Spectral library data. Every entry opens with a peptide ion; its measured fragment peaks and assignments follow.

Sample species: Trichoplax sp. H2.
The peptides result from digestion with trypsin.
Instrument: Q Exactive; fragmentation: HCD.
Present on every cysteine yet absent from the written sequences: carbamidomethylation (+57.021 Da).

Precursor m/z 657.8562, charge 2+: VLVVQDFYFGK
96.759 9
101.071 23 immonium Q
102.055 28
104.053 33
114.091 8
120.081 93 immonium F
129.102 31 y1-H2O
130.086 7 y1-NH3
136.075 84 immonium Y
141.102 46
143.117 15
147.112 24 y1
157.133 52
159.112 100
169.097 58
171.149 17
173.092 9
173.128 50
175.119 38
183.112 8
185.128 36
185.164 75 a2
187.072 15
187.107 40 y2-NH3
197.128 8
199.143 8
201.123 33
213.159 78 b2
217.081 8
226.154 8
228.134 9
242.150 24
244.093 9
244.165 56
288.118 20
302.098 13
312.227 21 b3
351.204 15 y3
369.173 7
387.186 8
390.207 25
456.208 27
458.222 7
468.243 16
474.214 9
549.253 10
549.753 17
555.273 17
569.291 8
605.295 16
619.273 9
691.369 16
766.347 27
776.355 14 y6
822.419 7
904.420 9 y7
929.405 25
959.511 18
1000.432 8
1001.448 7
1003.471 23 y8
1097.503 27
1098.497 37
1102.537 18 y9
Match confidence: 0.99